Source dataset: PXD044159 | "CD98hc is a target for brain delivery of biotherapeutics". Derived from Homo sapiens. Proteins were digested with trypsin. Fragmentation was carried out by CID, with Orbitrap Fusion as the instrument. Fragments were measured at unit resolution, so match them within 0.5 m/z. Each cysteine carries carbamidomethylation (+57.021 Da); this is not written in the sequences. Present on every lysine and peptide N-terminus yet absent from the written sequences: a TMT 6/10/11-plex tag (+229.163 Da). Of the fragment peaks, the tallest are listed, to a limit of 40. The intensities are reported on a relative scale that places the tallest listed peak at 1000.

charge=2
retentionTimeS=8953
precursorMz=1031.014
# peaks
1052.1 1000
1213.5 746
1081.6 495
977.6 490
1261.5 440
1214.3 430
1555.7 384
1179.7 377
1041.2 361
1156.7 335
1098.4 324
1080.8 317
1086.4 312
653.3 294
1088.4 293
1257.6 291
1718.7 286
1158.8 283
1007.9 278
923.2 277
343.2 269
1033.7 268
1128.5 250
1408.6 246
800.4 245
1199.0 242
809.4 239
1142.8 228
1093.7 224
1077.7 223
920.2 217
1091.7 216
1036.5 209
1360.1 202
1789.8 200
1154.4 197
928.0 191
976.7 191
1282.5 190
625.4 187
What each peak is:
mz,ion
1261.5,y(11)
1408.6,y(12)
1555.7,y(13)
1718.7,y(14)
343.2,b(1)
653.3,b(3)
800.4,b(4)
1086.4,b(7)
1257.6,b(9)
1789.8,b(13)
625.4,a(3)
Match: LYFFTQGGNLMCQPR (very strong)
PTMs: only the fixed ones
Calculated monoisotopic mass: 2060.0175 Da
Intensity explained: 25%
Taxon: Homo sapiens
Observed mass: 2060.013 Da
Stretches of unproven order: T5-G7, G8-N9, L10-Q13, P14-R15